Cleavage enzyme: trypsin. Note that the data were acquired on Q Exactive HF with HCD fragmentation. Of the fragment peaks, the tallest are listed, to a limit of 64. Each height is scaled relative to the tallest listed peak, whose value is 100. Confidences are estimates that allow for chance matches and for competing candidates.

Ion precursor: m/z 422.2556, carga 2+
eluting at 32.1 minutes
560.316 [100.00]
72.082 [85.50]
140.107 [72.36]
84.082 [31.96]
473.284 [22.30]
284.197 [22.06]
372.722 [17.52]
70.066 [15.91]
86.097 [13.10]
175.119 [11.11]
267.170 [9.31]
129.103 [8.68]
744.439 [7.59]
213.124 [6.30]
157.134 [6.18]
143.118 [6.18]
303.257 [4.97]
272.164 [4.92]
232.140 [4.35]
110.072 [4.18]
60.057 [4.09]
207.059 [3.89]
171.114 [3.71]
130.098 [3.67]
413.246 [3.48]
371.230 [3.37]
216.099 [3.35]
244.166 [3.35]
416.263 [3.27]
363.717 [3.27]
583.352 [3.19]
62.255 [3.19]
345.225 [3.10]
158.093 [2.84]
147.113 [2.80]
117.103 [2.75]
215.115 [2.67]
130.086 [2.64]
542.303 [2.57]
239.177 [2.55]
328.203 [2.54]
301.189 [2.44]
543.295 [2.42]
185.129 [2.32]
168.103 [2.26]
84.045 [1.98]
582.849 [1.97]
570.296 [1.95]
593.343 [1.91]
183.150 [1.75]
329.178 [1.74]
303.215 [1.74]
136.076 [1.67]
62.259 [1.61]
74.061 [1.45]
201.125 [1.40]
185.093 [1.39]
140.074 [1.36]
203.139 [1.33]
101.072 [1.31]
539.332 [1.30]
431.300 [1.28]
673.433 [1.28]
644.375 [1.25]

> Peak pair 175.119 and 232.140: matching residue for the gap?
They sit 57.021 apart, and that matches glycine (G) (residue mass 57.021).

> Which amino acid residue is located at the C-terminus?
Arginine (R).

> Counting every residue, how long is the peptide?
Number of residues: 8.

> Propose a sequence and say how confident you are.
VK(prop)SGAIGR (confidence 0.90)

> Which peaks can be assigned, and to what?
y6 560.316
immonium V 72.082
y5 473.284
b2 284.197
y7(2+) 372.722
immonium L/I 86.097
y1 175.119
b2-NH3 267.170
y7 744.439
internal AI-CO 157.134
internal IG-CO 143.118
y2 232.140
internal IG 171.114
p-H2O(2+) 413.246
b3 371.230
internal SGA 216.099
y4 416.263
y7-H2O(2+) 363.717
y3 345.225
y1-NH3 158.093
y2-NH3 215.115
y6-H2O 542.303
y3-NH3 328.203
y6-NH3 543.295
internal AI 185.129